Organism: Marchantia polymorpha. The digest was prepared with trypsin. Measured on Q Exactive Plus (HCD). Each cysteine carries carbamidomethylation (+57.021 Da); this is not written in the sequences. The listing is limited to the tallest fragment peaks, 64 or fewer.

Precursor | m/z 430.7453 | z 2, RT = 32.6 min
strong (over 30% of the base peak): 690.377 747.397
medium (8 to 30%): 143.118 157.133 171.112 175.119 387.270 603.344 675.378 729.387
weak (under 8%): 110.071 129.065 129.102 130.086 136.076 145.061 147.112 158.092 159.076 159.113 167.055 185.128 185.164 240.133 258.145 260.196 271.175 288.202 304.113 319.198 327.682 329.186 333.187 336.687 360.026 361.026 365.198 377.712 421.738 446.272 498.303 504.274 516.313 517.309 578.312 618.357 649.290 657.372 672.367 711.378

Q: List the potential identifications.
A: IGSSEVLR
Estimated confidence: very strong

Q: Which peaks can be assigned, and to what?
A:
y7 747.397
y6 690.377
b2 171.112
y5 603.344
y7-H2O 729.387
y3 387.270
a2 143.118
y1 175.119
y4 516.313
y7-H2O(2+) 365.198
prec-H2O(2+) 421.738
y2 288.202
y6-H2O(2+) 336.687
b3 258.145
y2-NH3 271.175
y6-H2O 672.367
b3-H2O 240.133
int SSE 304.113
y1-NH3 158.092
int GS 145.061
y4-H2O 498.303